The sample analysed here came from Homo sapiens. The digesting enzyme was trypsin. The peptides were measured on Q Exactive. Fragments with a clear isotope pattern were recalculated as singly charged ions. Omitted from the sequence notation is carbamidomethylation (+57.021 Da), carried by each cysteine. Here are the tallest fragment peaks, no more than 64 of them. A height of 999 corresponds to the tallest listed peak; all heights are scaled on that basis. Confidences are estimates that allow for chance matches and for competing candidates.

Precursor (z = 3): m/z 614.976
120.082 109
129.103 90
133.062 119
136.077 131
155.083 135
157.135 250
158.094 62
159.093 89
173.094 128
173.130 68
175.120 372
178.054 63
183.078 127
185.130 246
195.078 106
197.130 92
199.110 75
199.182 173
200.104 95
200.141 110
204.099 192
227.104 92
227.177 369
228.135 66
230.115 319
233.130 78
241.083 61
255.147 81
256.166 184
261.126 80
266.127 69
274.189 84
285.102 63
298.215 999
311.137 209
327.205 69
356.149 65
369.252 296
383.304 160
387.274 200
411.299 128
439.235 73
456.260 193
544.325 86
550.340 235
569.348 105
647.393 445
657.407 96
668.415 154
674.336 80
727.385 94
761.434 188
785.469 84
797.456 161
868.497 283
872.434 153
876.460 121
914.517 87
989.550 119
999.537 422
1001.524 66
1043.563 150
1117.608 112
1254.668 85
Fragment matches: 647.393 -> y5, 175.120 -> y1, 550.340 -> y4, 311.137 -> b3-H2O, 387.274 -> y3, 761.434 -> y6, 136.077 -> imm. Y, 173.094 -> a2, 183.078 -> b2-H2O, 876.460 -> y7, 989.550 -> y8, 1117.608 -> y9, 1254.668 -> y10, 274.189 -> y2, 158.094 -> y1-NH3
Putative peptide: EAQIM(ox)HQLDNPYIVR
Confidence in the match: confident
Mods: oxidation on M5 | Molecular formula: C80H127N23O25S | Monoisotopic mass: 1841.9094 Da | Intensity explained: 26% | Backbone bonds with an ion: 10 of 14 | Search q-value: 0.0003 | Protein's organism: Homo sapiens | Observed mass: 1841.906 Da | Order not fixed by the main ion series: E1-M5